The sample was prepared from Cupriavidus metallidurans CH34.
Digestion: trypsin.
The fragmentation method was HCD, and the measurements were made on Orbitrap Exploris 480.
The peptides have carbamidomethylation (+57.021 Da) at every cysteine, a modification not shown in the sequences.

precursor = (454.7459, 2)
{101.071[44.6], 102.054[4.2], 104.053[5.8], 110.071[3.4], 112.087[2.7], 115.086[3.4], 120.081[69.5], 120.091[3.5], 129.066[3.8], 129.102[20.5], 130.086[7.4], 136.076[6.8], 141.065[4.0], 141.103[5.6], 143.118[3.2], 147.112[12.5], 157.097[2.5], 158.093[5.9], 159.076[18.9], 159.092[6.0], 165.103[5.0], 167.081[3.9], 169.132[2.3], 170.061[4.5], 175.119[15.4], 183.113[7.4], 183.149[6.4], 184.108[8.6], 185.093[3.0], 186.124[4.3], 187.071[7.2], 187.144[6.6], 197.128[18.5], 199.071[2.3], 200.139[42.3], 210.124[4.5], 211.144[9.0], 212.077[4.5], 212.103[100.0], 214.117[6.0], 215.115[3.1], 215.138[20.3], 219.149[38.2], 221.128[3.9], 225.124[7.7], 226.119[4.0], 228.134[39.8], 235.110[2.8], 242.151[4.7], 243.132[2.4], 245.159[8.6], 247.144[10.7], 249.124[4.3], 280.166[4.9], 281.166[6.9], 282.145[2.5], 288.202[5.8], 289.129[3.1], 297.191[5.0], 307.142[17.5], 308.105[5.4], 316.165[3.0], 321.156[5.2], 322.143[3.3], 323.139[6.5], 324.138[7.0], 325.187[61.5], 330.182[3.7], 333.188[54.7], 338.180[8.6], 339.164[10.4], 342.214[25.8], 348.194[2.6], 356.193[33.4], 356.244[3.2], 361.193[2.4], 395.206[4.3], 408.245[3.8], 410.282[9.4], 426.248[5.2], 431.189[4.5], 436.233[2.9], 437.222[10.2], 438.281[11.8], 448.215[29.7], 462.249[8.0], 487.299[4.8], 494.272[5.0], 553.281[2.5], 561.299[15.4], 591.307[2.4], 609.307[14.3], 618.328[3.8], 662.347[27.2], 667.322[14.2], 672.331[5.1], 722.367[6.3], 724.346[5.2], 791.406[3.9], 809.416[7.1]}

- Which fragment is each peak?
  112.087 = immonium R-NH3 | 120.081 = immonium F | 158.093 = y1-NH3 | 175.119 = y1 | 215.115 = y2-NH3 | 219.149 = a2 | 247.144 = b2 | 316.165 = y3-NH3 | 330.182 = b3-H2O | 333.188 = y3 | 348.194 = b3 | 431.189 = y4-NH3 | 448.215 = y4 | 561.299 = y5 | 662.347 = y6 | 791.406 = y7-H2O | 809.416 = y7

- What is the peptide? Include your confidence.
  - VFTLN[+0.9840]TGR	0.99